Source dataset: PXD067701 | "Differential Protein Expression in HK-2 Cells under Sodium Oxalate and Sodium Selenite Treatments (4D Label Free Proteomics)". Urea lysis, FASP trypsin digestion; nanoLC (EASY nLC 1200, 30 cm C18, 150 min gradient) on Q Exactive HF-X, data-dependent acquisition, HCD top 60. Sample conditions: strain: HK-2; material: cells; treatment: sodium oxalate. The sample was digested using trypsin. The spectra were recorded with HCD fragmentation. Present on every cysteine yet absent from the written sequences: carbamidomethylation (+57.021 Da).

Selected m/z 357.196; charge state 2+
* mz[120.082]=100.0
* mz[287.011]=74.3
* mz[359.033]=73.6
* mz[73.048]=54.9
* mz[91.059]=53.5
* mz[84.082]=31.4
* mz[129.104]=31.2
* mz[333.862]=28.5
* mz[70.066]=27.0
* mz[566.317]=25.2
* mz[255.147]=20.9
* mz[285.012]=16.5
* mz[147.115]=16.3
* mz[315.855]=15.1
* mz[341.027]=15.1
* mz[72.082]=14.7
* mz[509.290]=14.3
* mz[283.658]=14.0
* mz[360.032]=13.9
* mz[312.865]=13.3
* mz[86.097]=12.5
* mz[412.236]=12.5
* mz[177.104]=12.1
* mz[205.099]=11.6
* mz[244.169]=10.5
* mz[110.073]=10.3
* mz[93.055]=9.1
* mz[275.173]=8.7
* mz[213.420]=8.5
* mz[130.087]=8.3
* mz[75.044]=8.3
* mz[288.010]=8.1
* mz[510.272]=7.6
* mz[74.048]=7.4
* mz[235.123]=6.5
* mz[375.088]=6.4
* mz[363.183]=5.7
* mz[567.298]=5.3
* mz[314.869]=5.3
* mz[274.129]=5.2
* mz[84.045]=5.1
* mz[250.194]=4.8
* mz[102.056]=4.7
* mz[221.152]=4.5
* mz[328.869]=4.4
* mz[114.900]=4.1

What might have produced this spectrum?
FGPHAGK - 0.98

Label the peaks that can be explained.
| m/z | ion |
|---|---|
| 70.066 | Imm-P |
| 84.082 | Imm-K-NH3 |
| 110.073 | Imm-H |
| 120.082 | Imm-F |
| 129.104 | y1-H2O |
| 130.087 | y1-NH3 |
| 147.115 | y1 |
| 177.104 | a2 |
| 205.099 | b2 |
| 255.147 | y5++ |
| 275.173 | y3 |
| 283.658 | y6++ |
| 363.183 | GPHA internal |
| 412.236 | y4 |
| 509.290 | y5 |
| 566.317 | y6 |

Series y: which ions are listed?
y1, y3, y4, y5 and y6.

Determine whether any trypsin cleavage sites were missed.
There are none.